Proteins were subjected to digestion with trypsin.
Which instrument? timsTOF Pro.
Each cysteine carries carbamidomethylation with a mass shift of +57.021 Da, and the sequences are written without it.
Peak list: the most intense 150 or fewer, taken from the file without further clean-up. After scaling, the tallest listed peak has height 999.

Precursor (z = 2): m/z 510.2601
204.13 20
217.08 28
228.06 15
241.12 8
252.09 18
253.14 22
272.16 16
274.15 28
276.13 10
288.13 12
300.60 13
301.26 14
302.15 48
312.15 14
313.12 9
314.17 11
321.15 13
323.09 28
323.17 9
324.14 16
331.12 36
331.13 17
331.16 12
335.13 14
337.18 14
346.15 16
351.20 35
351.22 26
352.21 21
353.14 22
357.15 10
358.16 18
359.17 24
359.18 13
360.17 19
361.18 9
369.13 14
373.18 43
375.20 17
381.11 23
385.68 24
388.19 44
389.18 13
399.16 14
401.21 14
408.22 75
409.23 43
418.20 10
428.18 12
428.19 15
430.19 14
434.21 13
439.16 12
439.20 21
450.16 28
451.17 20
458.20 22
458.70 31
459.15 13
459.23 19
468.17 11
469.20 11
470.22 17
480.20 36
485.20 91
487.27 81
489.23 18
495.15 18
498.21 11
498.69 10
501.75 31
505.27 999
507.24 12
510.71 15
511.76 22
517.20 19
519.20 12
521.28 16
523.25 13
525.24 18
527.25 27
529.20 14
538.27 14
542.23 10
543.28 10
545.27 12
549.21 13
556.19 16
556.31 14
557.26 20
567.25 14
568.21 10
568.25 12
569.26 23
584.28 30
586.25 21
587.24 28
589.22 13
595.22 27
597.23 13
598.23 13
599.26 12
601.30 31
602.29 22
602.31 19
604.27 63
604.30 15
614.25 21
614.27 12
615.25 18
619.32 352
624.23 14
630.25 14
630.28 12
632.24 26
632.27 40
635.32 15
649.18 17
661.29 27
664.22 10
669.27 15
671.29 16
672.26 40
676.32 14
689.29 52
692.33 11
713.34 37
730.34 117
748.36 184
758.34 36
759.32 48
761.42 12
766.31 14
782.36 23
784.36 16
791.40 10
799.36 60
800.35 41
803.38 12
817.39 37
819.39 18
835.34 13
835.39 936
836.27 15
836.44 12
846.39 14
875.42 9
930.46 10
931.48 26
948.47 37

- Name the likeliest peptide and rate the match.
  ALSENPGFGK (prob. 99%)

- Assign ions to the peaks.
  204.13 (y2) | 217.08 (int(SE)) | 253.14 (y5^2+) | 272.16 (b3) | 302.15 (int(PGF)) | 331.12 (int(SEN)) | 351.20 (y3) | 359.17 (int(PGFG)) | 401.21 (b4) | 408.22 (y4) | 409.23 (y4 M+1) | 418.20 (y8^2+) | 428.18 (int(SENP)) | 498.21 (b5-NH3) | 501.75 (parent-NH3^2+) | 505.27 (y5) | 602.29 (y6-NH3) | 619.32 (y6) | 730.34 (y7-H2O) | 748.36 (y7) | 799.36 (b8-NH3) | 800.35 (b8-NH3 M+1) | 817.39 (y8-H2O) | 835.39 (y8) | 930.46 (y9-H2O) | 948.47 (y9)